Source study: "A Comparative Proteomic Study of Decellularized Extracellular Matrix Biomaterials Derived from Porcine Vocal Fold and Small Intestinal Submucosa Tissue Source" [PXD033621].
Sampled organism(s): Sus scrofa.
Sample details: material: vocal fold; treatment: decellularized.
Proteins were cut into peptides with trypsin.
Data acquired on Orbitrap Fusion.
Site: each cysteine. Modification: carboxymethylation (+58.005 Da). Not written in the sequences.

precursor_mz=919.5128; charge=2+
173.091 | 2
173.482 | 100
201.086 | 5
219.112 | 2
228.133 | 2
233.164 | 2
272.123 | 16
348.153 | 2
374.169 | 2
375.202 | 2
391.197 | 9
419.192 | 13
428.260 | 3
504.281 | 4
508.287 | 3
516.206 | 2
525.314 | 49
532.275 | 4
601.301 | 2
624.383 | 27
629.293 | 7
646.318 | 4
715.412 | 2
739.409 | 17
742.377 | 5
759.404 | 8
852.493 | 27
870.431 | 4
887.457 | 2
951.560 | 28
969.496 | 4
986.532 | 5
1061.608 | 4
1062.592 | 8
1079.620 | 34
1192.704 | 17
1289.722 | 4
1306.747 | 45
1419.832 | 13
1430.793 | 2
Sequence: AEAFINLQVIDVPGPVR (confidence 0.99)
Modified residues: none
Theoretical neutral mass: 1837.0098 Da
Matched intensity: 77%
Backbone bonds with an ion: 12 of 16
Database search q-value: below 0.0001
Observed mass: 1837.011 Da
Explained peaks:
- 173.091: a2
- 201.086: b2
- 219.112: internal AF
- 228.133: internal IN
- 272.123: b3
- 348.153: internal EAF
- 375.202: internal FIN
- 391.197: a4
- 419.192: b4
- 428.260: y4
- 504.281: a5
- 508.287: y5-NH3
- 525.314: y5
- 532.275: b5
- 624.383: y6
- 629.293: b6-NH3
- 646.318: b6
- 739.409: y7
- 742.377: b7-NH3
- 759.404: b7
- 852.493: y8
- 870.431: b8-NH3
- 887.457: b8
- 951.560: y9
- 969.496: b9-NH3
- 986.532: b9
- 1061.608: y10-H2O
- 1062.592: y10-NH3
- 1079.620: y10
- 1192.704: y11
- 1289.722: y12-NH3
- 1306.747: y12
- 1419.832: y13